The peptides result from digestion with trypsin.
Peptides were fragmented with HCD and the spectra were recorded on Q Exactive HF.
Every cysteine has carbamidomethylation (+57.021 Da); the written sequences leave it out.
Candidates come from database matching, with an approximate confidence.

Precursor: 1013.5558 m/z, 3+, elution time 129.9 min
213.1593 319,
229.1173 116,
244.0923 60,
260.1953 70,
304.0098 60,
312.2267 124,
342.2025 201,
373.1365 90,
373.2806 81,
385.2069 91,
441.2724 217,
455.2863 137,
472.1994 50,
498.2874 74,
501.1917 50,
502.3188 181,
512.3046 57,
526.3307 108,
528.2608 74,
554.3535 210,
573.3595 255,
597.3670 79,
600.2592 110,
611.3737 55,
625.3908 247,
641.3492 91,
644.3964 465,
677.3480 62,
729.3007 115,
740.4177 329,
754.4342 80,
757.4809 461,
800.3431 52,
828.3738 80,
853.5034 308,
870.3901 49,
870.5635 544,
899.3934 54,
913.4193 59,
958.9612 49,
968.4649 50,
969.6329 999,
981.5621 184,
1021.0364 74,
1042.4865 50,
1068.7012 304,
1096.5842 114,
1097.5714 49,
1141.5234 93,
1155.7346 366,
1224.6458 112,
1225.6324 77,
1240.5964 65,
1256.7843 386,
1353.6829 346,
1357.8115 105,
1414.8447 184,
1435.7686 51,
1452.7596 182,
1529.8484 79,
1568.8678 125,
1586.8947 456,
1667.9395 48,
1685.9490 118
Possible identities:
* VLVELADLQDQEVGDGTTSVVIIAAELLK - 99%
Modifications: none
Theoretical neutral mass: 3037.6435 Da
Error: +0.7 ppm
Matched intensity: 83%
Bonds covered: 25 of 28
Observed mass: 3037.646 Da
What each peak is:
- 260.1953: y2+
- 373.2806: y3+
- 502.3188: y4+
- 573.3595: y5+
- 644.3964: y6+
- 757.4809: y7+
- 870.5635: y8+
- 969.6329: y9+
- 1068.7012: y10+
- 1155.7346: y11+
- 1256.7843: y12+
- 1357.8115: y13+
- 1414.8447: y14+
- 1586.8947: y16+
- 1685.9490: y17+
- 213.1593: b2+
- 312.2267: b3+
- 441.2724: b4+
- 554.3535: b5+
- 625.3908: b6+
- 740.4177: b7+
- 853.5034: b8+
- 981.5621: b9+
- 1096.5842: b10+
- 1224.6458: b11+
- 1353.6829: b12+
- 1452.7596: b13+
- 1568.8678: y16-H2O+
- 1667.9395: y17-H2O+
- 1021.0364: y20-NH3++
- 229.1173: int(VE)
- 244.0923: int(QD)
- 342.2025: int(LVE)
- 373.1365: int(DQE)
- 385.2069: int(IAAE)
- 455.2863: int(LVEL)
- 472.1994: int(DLQD)
- 501.1917: int(QDQE)